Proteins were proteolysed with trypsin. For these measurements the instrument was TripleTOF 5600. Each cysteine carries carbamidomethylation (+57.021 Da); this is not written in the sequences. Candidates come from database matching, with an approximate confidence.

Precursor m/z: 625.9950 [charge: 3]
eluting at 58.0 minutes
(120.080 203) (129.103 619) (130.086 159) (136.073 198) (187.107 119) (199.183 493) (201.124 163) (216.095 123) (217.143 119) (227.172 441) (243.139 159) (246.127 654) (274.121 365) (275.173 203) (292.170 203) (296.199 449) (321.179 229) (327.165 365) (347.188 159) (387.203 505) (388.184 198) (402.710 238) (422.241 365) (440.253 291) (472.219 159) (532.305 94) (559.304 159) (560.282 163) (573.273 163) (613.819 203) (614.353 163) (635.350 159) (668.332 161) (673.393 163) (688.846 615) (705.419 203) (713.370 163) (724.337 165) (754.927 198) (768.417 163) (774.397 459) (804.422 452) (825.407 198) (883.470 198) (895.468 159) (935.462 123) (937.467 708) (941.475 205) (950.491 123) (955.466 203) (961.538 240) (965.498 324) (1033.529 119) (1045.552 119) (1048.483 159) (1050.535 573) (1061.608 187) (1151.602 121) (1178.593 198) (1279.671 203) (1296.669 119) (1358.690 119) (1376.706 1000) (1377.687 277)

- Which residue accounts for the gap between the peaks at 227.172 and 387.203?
  The spacing of 160.031 matches cysteine (C) with carbamidomethylation, whose residue mass is 160.031.

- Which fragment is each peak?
  275.173 = y2 +QK, 422.241 = y3 +F, 559.304 = y4 +H, 774.397 = y6 +SQ, 937.467 = y7 +Y, 1050.535 = y8 +L, 1178.593 = y9 +Q, 1376.706 = y11 +PT, 688.846 = y11²⁺, 825.407 = y13²⁺ +CI, 227.172 = b2 +IL, 387.203 = b3 +C, 129.103 = y1-H2O, 130.086 = y1-NH3, 1033.529 = y8-NH3, 1358.690 = y11-H2O, 199.183 = a2, 246.127 = internal LC-CO, 274.121 = internal LC, 327.165 = internal PTQ, 440.253 = internal IPTQ, 472.219 = internal CIPT, 120.080 = imm F, 136.073 = imm Y

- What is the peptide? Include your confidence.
  ILCIPTQLYSQHFQK
Probability: 99%

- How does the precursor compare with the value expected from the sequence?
  The theoretical m/z is 625.9977, which gives an error of -4.3 ppm.

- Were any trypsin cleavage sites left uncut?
  None were missed.

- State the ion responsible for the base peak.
  The signal at m/z 1376.706 is annotated y11: the last 11 residues (PTQLYSQHFQK), charge 1+.

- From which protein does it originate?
  Pre-mRNA-processing factor 39 (LOC109060781, A0A8C2J4W0), residues 307 to 321; it is shared, with other genes numbering 8.